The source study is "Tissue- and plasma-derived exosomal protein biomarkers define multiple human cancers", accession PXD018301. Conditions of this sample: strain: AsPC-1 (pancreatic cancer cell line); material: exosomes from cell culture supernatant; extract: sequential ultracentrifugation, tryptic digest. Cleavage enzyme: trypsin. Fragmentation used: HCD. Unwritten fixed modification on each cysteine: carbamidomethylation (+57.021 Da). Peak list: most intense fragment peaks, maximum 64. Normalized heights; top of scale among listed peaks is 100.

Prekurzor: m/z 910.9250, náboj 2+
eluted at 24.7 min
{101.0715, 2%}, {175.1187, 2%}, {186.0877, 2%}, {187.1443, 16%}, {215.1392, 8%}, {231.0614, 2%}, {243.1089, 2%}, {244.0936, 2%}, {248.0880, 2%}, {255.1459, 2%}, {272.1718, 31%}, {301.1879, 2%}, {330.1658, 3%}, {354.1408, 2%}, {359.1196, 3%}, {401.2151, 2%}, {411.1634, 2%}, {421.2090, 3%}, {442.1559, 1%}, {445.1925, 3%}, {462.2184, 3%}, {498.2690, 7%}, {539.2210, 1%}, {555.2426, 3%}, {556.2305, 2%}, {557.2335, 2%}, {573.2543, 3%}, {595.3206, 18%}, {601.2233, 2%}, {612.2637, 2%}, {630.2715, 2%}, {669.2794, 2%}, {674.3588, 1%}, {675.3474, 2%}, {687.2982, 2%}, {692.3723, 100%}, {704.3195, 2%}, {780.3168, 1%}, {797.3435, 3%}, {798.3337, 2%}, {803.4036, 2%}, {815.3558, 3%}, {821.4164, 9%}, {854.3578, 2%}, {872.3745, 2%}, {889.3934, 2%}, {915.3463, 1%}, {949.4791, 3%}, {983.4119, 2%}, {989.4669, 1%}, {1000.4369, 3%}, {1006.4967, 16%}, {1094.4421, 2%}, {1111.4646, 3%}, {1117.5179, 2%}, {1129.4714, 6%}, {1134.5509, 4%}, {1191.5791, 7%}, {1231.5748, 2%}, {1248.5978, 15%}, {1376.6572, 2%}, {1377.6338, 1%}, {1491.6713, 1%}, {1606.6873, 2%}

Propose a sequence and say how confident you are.
TLDDQGGQGQEPPPEPR (high)

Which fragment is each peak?
175.12 is y1, 272.17 is y2, 401.22 is y3, 498.27 is y4, 595.32 is y5, 692.37 is y6, 821.42 is y7, 949.48 is y8, 1006.50 is y9, 1134.55 is y10, 1191.58 is y11, 1248.60 is y12, 1376.66 is y13, 1491.67 is y14, 215.14 is b2, 330.17 is b3, 445.19 is b4, 573.25 is b5, 630.27 is b6, 687.30 is b7, 815.36 is b8, 872.37 is b9, 1000.44 is b10, 1129.47 is b11, 255.15 is y2-NH3, 674.36 is y6-H2O, 675.35 is y6-NH3, 803.40 is y7-H2O, 989.47 is y9-NH3, 1117.52 is y10-NH3, 1231.57 is y12-NH3, 555.24 is b5-H2O, 556.23 is b5-NH3, 612.26 is b6-H2O, 669.28 is b7-H2O, 797.34 is b8-H2O, 798.33 is b8-NH3, 854.36 is b9-H2O, 983.41 is b10-NH3, 1111.46 is b11-H2O, 187.14 is a2, 186.09 is internal QG, 231.06 is internal DD, 243.11 is internal QGG, 244.09 is internal DQ, 359.12 is internal DDQ, 421.21 is internal EPPP, 101.07 is Q immonium

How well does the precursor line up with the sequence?
+1.0 ppm, based on a calculated m/z of 910.9241.